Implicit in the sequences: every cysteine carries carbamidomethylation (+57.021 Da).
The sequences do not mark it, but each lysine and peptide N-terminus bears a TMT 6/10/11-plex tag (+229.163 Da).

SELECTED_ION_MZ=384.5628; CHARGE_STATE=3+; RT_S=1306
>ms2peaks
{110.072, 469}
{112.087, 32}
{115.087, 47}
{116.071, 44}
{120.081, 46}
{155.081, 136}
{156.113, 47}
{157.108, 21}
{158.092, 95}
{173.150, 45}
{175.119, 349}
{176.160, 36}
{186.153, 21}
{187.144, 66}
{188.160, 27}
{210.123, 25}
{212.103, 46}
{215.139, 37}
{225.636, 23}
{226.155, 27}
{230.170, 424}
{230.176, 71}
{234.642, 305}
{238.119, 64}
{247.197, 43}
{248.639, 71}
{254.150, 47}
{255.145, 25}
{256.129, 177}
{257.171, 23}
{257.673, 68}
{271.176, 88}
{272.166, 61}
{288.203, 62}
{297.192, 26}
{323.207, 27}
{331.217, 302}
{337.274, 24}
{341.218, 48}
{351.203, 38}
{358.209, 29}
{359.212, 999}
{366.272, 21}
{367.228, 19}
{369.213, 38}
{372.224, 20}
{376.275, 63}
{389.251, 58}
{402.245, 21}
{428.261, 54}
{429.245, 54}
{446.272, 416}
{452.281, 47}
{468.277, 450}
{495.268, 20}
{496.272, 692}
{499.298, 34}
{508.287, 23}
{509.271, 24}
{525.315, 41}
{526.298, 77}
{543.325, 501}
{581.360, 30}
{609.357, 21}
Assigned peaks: {"359.212": "b1", "496.272": "b2", "543.325": "y5", "110.072": "Imm-H", "468.277": "a2", "230.170": "whole tag", "446.272": "y4", "175.119": "y1", "331.217": "a1", "256.129": "internal PGT", "155.081": "internal PG", "158.092": "y1-NH3", "271.176": "y2-NH3", "526.298": "y5-NH3", "248.639": "b2^2", "187.144": "internal TL-CO", "238.119": "internal PGT-H2O", "288.203": "y2", "272.166": "y5^2", "389.251": "y3", "428.261": "y4-H2O", "429.245": "y4-NH3", "525.315": "y5-H2O", "369.213": "internal IPGT", "215.139": "internal TL", "112.087": "Imm-R-NH3", "581.360": "a3", "157.108": "y1-H2O", "609.357": "b3", "372.224": "y3-NH3"}
Candidate: EHIPGTLR
How sure: 0.99
Chemical formula: C48[13C]4H87N14[15N]O14 | Monoisotopic mass: 1150.6661 Da | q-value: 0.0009 | Protein's organism: Homo sapiens

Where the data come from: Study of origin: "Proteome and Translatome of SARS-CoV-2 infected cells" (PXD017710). organism=Homo sapiens. Experimental condition: run type: fraction series; material: cells; fraction: 3. Proteins were proteolysed with trypsin. Setup: Q Exactive HF, HCD.